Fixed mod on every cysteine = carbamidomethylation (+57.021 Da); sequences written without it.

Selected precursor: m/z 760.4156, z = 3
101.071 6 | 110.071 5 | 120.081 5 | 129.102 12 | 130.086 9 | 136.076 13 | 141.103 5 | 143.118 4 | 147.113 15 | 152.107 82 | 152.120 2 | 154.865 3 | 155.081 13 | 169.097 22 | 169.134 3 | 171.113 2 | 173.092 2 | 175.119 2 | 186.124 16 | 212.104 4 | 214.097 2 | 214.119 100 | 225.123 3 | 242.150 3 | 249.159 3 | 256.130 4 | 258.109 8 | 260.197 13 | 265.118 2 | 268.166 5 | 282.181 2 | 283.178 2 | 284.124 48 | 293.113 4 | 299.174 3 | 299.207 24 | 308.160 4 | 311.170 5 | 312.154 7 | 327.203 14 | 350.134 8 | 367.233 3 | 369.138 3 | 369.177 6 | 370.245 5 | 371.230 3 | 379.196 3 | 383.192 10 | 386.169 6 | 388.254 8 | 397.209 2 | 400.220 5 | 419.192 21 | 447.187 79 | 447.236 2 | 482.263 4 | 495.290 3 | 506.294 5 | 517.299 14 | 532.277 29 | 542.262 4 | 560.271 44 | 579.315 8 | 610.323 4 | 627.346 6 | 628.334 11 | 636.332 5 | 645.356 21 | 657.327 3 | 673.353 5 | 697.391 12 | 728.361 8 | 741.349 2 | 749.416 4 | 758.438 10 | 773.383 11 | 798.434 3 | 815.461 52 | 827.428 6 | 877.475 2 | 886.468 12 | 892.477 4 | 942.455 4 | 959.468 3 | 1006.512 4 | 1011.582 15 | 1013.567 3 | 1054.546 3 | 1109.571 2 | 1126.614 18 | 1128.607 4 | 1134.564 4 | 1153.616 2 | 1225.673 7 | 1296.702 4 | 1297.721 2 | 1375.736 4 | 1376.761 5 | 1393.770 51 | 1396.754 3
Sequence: GGVIPGEYIPAVDK(+68.03)GIQEQLK
Match probability: 99%
Modified residues: crotonylation on K14
Calculated monoisotopic mass: 2278.2209 Da
Matched intensity: 76%
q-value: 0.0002
Species: Escherichia coli
Measured neutral mass: 2278.225 Da
Annotated peaks: 214.119 (b3), 447.187 (int PGEY), 815.461 (y7), 1393.770 (y12), 284.124 (int PGE), 560.271 (int PGEYI), 299.207 (a4), 169.097 (int PA), 645.356 (y5), 1126.614 (y9), 186.124 (a3), 1011.582 (y8), 147.113 (y1), 517.299 (y4), 327.203 (b4), 260.197 (y2), 136.076 (imm(Y)), 155.081 (int PG), 129.102 (y1-H2O), 697.391 (y12²⁺), 886.468 (b9), 773.383 (b8), 628.334 (y5-NH3), 758.438 (y6), 383.192 (int PAVD), 130.086 (y1-NH3), 579.315 (int PAVDK(+68.03)), 388.254 (y3), 350.134 (int GEY), 258.109 (int QE), 1225.673 (y10), 312.154 (int DK(+68.03)), 369.177 (int DK(+68.03)G), 627.346 (y5-H2O), 386.169 (int QEQ), 101.071 (imm(Q)), 1376.761 (y12-NH3), 141.103 (int PA-CO), 506.294 (y8²⁺), 268.166 (int IPG), 370.245 (y3-H2O), 636.332 (int PAVDK(+68.03)G), 610.323 (b7), 293.113 (int EY), 1296.702 (y11), 143.118 (int AV-CO), 482.263 (int AVDK(+68.03)), 371.230 (y3-NH3), 495.290 (int K(+68.03)GIQ), 798.434 (y7-NH3), 242.150 (int IQ), 367.233 (int K(+68.03)GI), 1054.546 (b11), 657.327 (int PGEYIP), 1109.571 (y9-NH3), 282.181 (int IPA), 397.209 (int IPGE), 171.113 (int AV), 1153.616 (b12), 265.118 (int EY-CO)

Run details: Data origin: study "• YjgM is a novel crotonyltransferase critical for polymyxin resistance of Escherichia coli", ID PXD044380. Organism(s): Escherichia coli. Sample conditions: material: whole-cell protein; genotype: wild type; extract: crotonyl-lysine peptide enrichment. Protease: trypsin. MS/MS on Q Exactive, fragmentation by HCD.